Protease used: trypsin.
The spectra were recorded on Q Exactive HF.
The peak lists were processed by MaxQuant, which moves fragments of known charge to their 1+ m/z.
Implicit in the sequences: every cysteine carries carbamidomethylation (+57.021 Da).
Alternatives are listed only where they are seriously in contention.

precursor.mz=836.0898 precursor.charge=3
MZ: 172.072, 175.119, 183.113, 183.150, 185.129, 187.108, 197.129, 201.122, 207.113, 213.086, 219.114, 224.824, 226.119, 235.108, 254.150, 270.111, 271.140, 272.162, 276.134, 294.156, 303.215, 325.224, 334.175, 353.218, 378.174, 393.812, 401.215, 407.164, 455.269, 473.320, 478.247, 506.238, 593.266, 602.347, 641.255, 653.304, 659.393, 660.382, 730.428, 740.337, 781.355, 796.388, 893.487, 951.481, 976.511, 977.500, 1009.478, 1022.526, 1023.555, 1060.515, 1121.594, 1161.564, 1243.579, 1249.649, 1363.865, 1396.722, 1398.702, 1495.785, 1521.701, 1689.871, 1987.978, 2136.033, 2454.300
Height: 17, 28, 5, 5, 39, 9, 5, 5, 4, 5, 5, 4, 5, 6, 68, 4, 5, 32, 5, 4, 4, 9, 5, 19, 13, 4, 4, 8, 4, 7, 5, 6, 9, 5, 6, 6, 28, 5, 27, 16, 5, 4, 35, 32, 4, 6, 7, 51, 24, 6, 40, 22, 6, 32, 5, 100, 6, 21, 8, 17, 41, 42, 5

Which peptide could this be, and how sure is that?
1) ALSVFSPDGHVFQVEYAGEAVKR, 90%

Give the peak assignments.
175.119 is y1, 183.113 is int(LS-H2O), 185.129 is b2, 187.108 is int(SV), 201.122 is int(LS), 207.113 is int(FS-CO), 213.086 is int(PD), 235.108 is int(FS), 254.150 is b3-H2O, 270.111 is int(PDG), 272.162 is b3, 276.134 is int(FQ), 294.156 is int(GHV), 303.215 is y2, 334.175 is int(SVF), 353.218 is b4-H2O, 473.320 is y4, 506.238 is int(PDGHV), 653.304 is int(PDGHVF), 659.393 is y6, 730.428 is y7, 893.487 is y8, 951.481 is y17^2, 1022.526 is y9, 1121.594 is y10, 1161.564 is y21^2, 1249.649 is y11, 1396.722 is y12, 1495.785 is y13, 1689.871 is y15, 2136.033 is y19

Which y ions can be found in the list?
y1, y2, y4, y6, y7, y8, y9, y10, y11, y12, y13, y15, y17, y19 and y21.

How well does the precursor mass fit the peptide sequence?
The mass error is -7.0 ppm, as the calculated m/z is 836.0957.

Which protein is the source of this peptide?
Proteasome subunit alpha type (BJF96_g3158, A0A2J8D421), residues 8 to 30.

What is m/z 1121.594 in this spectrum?
mz=1121.594; ion=y10; description=the last 10 residues (VEYAGEAVKR), charge 1+